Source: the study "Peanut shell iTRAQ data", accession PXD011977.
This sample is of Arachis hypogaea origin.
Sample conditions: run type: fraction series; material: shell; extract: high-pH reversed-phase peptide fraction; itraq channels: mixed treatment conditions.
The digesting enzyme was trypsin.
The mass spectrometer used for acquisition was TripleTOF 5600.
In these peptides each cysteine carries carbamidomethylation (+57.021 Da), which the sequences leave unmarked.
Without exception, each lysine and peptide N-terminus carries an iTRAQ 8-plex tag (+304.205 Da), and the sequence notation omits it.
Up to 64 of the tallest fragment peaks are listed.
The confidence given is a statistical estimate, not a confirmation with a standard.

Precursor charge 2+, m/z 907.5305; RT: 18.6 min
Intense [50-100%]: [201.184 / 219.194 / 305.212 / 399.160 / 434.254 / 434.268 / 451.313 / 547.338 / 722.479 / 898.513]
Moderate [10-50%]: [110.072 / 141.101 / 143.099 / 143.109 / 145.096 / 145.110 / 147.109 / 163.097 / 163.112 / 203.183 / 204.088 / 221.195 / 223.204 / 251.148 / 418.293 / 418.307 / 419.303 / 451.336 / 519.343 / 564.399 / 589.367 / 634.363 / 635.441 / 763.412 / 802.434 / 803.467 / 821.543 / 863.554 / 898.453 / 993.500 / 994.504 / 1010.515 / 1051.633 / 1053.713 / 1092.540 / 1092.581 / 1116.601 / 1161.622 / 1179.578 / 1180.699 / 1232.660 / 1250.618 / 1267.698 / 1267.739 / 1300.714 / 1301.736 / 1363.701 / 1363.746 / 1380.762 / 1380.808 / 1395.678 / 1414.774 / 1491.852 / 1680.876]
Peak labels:
| m/z | ion |
|---|---|
| 451.313 | y1 +K |
| 564.399 | y2 +L |
| 635.441 | y3 +A |
| 722.479 | y4 +S |
| 821.543 | y5 +V |
| 1051.633 | y7 +TE |
| 1267.698 | y9 +SE |
| 1380.808 | y10 +I |
| 434.254 | b1 +E |
| 547.338 | b2 +I |
| 634.363 | b3 +S |
| 763.412 | b4 +E |
| 993.500 | b6 +TE |
| 1092.581 | b7 +V |
| 1250.618 | b9 +SA |
| 1363.746 | b10 +L |
| 519.343 | a2 |
| 898.513 | prec-H2O 2+ |
| 305.212 | tag ion |
Putative peptide: EISETEVSALK (confidence 99%)
Modifications: only the fixed ones
Elemental formula: C65[13C]14H136N18[15N]2O27
Precursor error: +9.4 ppm
Backbone bonds with an ion: 9 of 10
Order not fixed by the main ion series: T5-E6